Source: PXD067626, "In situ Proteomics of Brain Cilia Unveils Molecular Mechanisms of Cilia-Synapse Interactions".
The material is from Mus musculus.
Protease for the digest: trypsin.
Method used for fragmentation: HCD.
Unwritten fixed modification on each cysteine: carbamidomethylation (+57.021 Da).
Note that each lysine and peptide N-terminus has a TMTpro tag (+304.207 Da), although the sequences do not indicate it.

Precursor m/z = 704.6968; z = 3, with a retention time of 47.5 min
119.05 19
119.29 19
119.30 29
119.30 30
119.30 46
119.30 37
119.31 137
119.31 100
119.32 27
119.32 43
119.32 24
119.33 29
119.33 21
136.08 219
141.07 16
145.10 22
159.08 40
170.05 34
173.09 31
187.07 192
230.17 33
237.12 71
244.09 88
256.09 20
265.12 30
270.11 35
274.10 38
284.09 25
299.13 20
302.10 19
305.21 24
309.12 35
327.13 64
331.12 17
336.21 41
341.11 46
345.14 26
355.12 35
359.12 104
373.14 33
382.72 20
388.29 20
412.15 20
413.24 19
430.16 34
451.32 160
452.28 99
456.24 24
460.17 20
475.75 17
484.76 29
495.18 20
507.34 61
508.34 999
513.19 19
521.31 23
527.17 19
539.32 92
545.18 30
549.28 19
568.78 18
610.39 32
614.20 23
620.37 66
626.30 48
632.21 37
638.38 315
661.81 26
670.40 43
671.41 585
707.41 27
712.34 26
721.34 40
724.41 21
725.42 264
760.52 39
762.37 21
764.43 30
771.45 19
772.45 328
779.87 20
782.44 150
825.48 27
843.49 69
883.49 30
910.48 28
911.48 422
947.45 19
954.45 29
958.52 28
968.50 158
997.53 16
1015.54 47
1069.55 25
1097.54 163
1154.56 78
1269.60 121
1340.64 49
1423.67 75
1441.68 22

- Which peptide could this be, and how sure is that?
  FSVSGEGEGDATYGK
Match probability: 99%

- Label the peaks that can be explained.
  136.08: imm(Y)
145.10: AT-CO internal
159.08: GE-CO internal
173.09: AT internal
187.07: GE internal
237.12: TY-CO internal
244.09: GEG internal
256.09: SGE-H2O internal
265.12: TY internal
274.10: SGE internal
284.09: EGD-H2O internal
302.10: EGD internal
305.21: cleaved tag
331.12: SGEG internal
336.21: y3^2+
345.14: GDAT internal
359.12: GEGD internal
373.14: GEGE internal
413.24: y5-H2O^2+
451.32: y1
452.28: b1
508.34: y2
521.31: b2-H2O
539.32: b2
610.39: a3
620.37: b3-H2O
638.38: b3
671.41: y3
707.41: b4-H2O
725.42: b4
764.43: b5-H2O
772.45: y4
782.44: b5
825.48: y5-H2O
843.49: y5
883.49: a6
911.48: b6
958.52: y6
968.50: b7
997.53: y7-H2O
1015.54: y7
1069.55: a8
1097.54: b8
1154.56: b9
1269.60: b10
1340.64: b11
1423.67: b12-H2O
1441.68: b12

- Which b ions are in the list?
  b1, b2, b3, b4, b5, b6, b7, b8, b9, b10, b11 and b12.

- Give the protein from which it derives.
  Green fluorescent protein (GFP, P42212, Aequorea victoria), residues 27 to 41.

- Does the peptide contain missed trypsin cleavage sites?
  It has none.